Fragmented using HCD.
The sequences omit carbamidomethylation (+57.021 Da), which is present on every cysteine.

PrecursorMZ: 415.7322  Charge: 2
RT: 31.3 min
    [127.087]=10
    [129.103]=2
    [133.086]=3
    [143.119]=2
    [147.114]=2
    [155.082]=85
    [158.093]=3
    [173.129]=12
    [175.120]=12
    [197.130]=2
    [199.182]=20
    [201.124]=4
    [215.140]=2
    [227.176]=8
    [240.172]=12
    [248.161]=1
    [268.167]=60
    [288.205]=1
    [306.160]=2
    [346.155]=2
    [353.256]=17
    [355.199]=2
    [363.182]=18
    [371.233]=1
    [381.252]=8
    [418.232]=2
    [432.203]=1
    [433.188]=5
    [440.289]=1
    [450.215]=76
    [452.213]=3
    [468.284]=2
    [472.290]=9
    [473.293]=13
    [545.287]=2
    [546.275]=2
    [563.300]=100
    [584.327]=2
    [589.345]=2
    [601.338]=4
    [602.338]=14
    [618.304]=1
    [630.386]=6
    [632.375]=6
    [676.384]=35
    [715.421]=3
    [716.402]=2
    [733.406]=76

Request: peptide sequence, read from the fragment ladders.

The neutral mass is 829.450 Da for the 2+ precursor at m/z 415.7322.

y series (read from the C-terminus; start 19.018, water plus a proton):
y1 175.120: +156.102 = R
y2 306.160: +131.040 = M
y3 363.182: +57.022 = G
y4 450.215: +87.033 = S
y5 563.300: +113.085 = L/I
y6 676.384: +113.084 = L/I
y7 733.406: +57.022 = G
Spacing between the final y ion and MH+: 97.05 = P

b ions read from the N-terminal end; the starting point is a proton (1.007):
b2 155.082: +154.075 = a gap that may be G + P (this step gives no order)
b3 268.167: +113.085 = L/I
b4 381.252: +113.085 = L/I
b5 468.284: +87.032 = S
Subtract the last b ion from the whole peptide (MH+, less water): 344.16 = unidentified residues

The matched peptide reads PGIISGMR and has a calculated mass of 829.448 Da. Telling L from I takes more than these masses.

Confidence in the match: 99%
Explained peaks:
  127.087 a(2)
  155.082 b(2)
  158.093 y(1)-17
  173.129 internal IS-28
  175.120 y(1)
  199.182 internal II-28
  201.124 internal IS
  227.176 internal II
  240.172 a(3)
  268.167 b(3)
  306.160 y(2)
  346.155 y(3)-17
  353.256 a(4)
  363.182 y(3)
  371.233 internal GIIS
  381.252 b(4)
  432.203 y(4)-18
  433.188 y(4)-17
  440.289 a(5)
  450.215 y(4)
  468.284 b(5)
  545.287 y(5)-18
  546.275 y(5)-17
  563.300 y(5)
  676.384 y(6)
  733.406 y(7)